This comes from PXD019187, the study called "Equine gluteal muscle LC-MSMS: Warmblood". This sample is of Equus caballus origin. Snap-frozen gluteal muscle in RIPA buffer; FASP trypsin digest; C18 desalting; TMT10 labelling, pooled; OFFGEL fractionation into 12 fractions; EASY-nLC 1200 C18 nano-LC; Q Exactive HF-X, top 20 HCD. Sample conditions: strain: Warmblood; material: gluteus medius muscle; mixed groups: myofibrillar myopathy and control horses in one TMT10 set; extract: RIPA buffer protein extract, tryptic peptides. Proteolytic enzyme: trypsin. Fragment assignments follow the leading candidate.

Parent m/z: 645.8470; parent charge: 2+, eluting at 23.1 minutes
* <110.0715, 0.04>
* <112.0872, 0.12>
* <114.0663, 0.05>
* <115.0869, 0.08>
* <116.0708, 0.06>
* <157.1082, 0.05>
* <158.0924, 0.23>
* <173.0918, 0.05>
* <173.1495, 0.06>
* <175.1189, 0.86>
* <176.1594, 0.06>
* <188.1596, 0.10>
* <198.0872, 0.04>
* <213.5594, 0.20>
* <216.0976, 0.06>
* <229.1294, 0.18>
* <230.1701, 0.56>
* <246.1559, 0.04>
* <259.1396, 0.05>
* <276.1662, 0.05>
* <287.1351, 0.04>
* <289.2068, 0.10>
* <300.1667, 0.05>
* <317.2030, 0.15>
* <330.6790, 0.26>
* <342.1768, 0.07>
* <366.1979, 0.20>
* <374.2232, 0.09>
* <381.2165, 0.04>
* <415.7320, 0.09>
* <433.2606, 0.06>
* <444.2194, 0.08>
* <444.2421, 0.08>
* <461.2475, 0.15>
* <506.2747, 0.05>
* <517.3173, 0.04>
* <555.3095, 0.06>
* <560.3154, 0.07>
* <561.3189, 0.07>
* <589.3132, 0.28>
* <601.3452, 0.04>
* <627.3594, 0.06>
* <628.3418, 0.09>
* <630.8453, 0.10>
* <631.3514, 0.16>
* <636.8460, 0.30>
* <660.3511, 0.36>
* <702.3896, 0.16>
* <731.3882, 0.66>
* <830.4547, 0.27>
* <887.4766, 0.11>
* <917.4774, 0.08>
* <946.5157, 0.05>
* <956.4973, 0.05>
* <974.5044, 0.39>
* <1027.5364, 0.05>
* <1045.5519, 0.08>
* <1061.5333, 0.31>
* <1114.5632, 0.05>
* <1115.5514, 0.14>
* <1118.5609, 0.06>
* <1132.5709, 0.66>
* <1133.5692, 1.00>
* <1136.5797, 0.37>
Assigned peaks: 175.1189 -> y1 +R | 246.1559 -> y2 +A | 560.3154 -> y6 | 631.3514 -> y7 +A | 702.3896 -> y8 +A | 415.7320 -> y9^2 +Q | 917.4774 -> y10 +S | 317.2030 -> b1 +(+229.16)-S | 374.2232 -> b2 +G | 589.3132 -> b4 +SQ | 660.3511 -> b5 +A | 731.3882 -> b6 +A | 830.4547 -> b7 +V | 887.4766 -> b8 +G | 974.5044 -> b9 +S | 1045.5519 -> b10 +A | 157.1082 -> y1-H2O | 158.0924 -> y1-NH3 | 229.1294 -> y2-NH3 | 300.1667 -> y3-NH3 | 444.2194 -> y5-NH3 | 956.4973 -> b9-H2O | 1027.5364 -> b10-H2O | 289.2068 -> a1 | 433.2606 -> a3 | 561.3189 -> a4 | 946.5157 -> a9 | 636.8460 -> prec-H2O^2 | 198.0872 -> internal-SQ-H2O | 216.0976 -> internal-SQ | 287.1351 -> internal-SQA | 112.0872 -> Imm-R-NH3 | 230.1701 -> cleaved tag
Peptide call: (+229.16)-SGSQAAVGSAAR
ID confidence: confident, 99%
Competing matches: nothing close
Modifications: a TMT 6/10/11-plex tag on the N-terminus | Theoretical neutral mass: 1289.6891 Da | Cleavages seen: 11 of 11 | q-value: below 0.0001 | Species: Equus caballus | Neutral mass: 1289.679 Da